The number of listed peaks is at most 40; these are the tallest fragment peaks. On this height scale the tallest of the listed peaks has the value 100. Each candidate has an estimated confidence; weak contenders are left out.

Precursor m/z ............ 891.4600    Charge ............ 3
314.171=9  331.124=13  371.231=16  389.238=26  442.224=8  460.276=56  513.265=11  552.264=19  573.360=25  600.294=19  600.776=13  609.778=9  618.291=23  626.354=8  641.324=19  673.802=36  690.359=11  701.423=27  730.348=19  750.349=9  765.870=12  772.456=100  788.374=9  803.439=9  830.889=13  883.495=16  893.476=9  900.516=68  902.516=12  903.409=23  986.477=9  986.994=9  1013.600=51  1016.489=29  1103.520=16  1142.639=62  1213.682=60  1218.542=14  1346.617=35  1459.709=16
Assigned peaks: y7 772.456, y8 900.516, y10 1142.639, y11 1213.682, y4 460.276, y9 1013.600, b12^2 673.802, b12 1346.617, b9 1016.489, y6 701.423, y3 389.238, y5 573.360, b8 903.409, b10^2 552.264, b13^2 730.348, b5 600.294, y8-NH3 883.495, y3-H2O 371.231, b10 1103.520, b11 1218.542, b11-H2O^2 600.776, int(SDQ) 331.124, b14^2 765.870, b7 788.374, b18^2 986.477, int(IAE) 314.171, b11^2 609.778
Shortlist:
  [+57.0215]-KLEGDSTDLSDQIAELQAQIAELK (prob. 0.20)
  KLEGD[+57.0215]STDLSDQIAELQAQIAELK (prob. 0.20)
  KLE[+57.0215]GDSTDLSDQIAELQAQIAELK (prob. 0.15)
  K[+57.0215]LEGDSTDLSDQIAELQAQIAELK (prob. 0.05)
  something unlisted (prob. 0.40)
Neutral mass: 2671.358 Da

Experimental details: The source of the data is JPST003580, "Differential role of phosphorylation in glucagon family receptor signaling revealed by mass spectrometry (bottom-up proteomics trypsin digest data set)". Species: Homo sapiens. Recorded for this sample: strain: FreeStyle 293-F; material: cells; treatment: glucagon (1-29); dose: 1 µM; time: 10 min. The digestion used trypsin.